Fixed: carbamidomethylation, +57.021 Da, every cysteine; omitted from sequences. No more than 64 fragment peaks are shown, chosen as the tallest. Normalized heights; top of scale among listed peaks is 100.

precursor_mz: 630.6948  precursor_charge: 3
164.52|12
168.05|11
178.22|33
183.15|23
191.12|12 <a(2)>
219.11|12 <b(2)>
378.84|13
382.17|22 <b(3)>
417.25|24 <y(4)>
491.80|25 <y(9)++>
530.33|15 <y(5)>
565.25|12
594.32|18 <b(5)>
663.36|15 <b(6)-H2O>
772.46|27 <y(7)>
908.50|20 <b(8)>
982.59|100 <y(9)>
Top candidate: FAYLVSNIPIELLGNVK
Conf.: good
PTMs: none
Formula: C90H144N20O24
Calculated monoisotopic mass: 1889.0662 Da
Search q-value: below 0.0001
Protein: Cytochrome P450 7B1 (CYP7B1, O75881)
Observed mass: 1889.063 Da
Stretches of unproven order: F1-A2, L4-V5, S6-I8, P9-I10, E11-L12, G14-K17

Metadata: Organism(s): Homo sapiens. Sample details: material: retinal pigment epithelium, organelle-enriched fraction; clinical group: no AMD (Minnesota Grading System stage 1). Proteolysis: trypsin. Acquisition was done on Orbitrap Fusion Lumos.